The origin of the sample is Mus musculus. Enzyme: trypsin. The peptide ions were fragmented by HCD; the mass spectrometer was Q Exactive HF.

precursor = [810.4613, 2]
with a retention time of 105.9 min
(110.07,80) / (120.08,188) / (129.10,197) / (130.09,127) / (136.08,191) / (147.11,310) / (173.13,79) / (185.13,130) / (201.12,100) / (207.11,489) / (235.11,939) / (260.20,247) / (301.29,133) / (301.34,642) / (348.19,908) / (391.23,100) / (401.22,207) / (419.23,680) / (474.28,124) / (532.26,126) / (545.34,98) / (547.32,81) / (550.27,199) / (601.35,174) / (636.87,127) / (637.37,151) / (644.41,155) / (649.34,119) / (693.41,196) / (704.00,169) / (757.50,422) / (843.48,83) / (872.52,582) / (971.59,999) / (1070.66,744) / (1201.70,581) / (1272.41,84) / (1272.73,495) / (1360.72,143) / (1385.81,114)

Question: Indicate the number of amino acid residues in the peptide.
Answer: The peptide is 14 residues long.

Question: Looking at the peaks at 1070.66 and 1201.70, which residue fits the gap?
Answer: The residue matching the gap of 131.04 is methionine (M), residue mass 131.04.

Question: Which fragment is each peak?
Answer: [(120.08, "immonium F"), (129.10, "y1-H2O"), (130.09, "y1-NH3"), (147.11, "y1"), (185.13, "int(LA)"), (207.11, "a2"), (235.11, "b2"), (260.20, "y2"), (348.19, "b3"), (391.23, "a4"), (401.22, "b4-H2O"), (419.23, "b4"), (532.26, "b5-H2O"), (545.34, "y4"), (550.27, "b5"), (601.35, "y10++"), (636.87, "y11++"), (637.37, "y11++ M+1"), (644.41, "y5"), (649.34, "b6"), (693.41, "y12++"), (757.50, "y6"), (872.52, "y7"), (971.59, "y8"), (1070.66, "y9"), (1201.70, "y10"), (1272.73, "y11"), (1360.72, "b12"), (1385.81, "y12")]

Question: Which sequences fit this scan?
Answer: SFLAMVVDIVRELK (0.99)